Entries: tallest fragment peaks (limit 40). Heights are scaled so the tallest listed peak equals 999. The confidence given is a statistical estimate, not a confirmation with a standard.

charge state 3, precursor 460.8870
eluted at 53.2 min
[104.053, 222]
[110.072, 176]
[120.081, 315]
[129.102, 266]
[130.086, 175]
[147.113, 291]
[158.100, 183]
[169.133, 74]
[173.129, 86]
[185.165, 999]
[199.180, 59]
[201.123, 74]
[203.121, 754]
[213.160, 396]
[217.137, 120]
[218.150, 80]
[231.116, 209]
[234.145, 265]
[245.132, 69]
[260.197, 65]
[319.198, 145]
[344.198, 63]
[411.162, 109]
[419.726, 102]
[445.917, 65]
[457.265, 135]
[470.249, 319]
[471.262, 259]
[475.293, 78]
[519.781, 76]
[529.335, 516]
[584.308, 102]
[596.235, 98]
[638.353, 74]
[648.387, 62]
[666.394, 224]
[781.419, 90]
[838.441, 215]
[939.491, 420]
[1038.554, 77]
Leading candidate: HEEEAFTAFTAK
Posterior probability: 0.90
Error: +2.5 ppm
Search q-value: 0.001
Protein: Small ribosomal subunit protein mS34 (Mrps34, Q9JIK9)
Protein's organism: Mus musculus
Precursor neutral mass: 1379.639 Da
Order not fixed by the main ion series: H1-A5, T7-F9
Peak identities: 147.113 = y1 | 218.150 = y2 | 319.198 = y3 | 638.353 = y6 | 596.235 = b5 | 129.102 = y1-H2O | 130.086 = y1-NH3 | 201.123 = y2-NH3 | 838.441 = y8-H2O | 419.726 = y8-H2O++ | 110.072 = H immonium | 120.081 = F immonium

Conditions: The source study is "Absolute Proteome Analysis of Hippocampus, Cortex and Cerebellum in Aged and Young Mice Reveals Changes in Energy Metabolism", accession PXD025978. Sample: Mus musculus. The sample was digested using trypsin. Setup: Q Exactive HF, HCD.